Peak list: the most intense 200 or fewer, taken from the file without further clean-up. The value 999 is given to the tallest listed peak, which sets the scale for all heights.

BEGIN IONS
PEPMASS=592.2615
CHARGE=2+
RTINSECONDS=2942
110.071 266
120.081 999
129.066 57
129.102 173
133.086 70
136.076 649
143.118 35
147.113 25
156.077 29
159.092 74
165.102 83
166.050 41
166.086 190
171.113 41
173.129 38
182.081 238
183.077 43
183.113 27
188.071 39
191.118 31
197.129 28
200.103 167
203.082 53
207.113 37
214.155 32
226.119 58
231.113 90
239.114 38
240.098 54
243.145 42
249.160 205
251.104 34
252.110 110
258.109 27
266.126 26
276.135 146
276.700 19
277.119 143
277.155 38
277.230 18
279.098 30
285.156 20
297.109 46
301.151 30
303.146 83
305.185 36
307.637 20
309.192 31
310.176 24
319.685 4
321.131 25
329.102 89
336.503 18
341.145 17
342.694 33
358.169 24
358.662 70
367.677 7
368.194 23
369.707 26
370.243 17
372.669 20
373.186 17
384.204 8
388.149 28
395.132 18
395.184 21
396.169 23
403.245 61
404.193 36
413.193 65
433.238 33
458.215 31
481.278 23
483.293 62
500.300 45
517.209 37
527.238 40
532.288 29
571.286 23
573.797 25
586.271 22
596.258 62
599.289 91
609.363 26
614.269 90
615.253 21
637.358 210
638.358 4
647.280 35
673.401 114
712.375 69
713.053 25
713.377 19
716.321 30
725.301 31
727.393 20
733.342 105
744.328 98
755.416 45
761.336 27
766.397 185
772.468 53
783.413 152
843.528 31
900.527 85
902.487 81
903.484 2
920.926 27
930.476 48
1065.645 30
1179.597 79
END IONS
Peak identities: y_1+ (166.086) | b_2+ (276.135) | b_3+ (413.193) | b_4+ (527.238) | b_5+ (614.269) | b_5++ (307.637) | b_6+ (761.336) | y_2-NH3+ (277.119) | b_3-H2O+ (395.184) | b_3-NH3+ (396.169) | b_5-H2O+ (596.258) | a_5+ (586.271) | a_6+ (733.342) | H immonium (110.071) | F immonium (120.081)
Candidate: FQHNSFEQF
Match confidence: 99%
Not ruled out: none in contention
Formula: C55H70N14O16 | Theoretical neutral mass: 1182.5094 Da | Intensity explained: 29% | Cleavages seen: 6 of 8 | Observed mass: 1182.508 Da
Likely co-fragmented peptide: AQRQDIAFAY, charge 2, m/z 591.80; its peaks: y_1+ (182.081) | b_2+ (200.103) | b_5+ (599.289) | b_6+ (712.375) | b_7+ (783.413) | b_8+ (930.476)

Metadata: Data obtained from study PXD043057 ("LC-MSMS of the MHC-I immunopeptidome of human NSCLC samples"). The sample was sourced from Homo sapiens. Experimental condition: material: lung tumor tissue; clinical group: non-small cell lung carcinoma; extract: MHC class I immunoprecipitation (W6/32), eluted peptides. A protease was not used on the sample before the peptides were measured. Instrument of acquisition: orbitrap.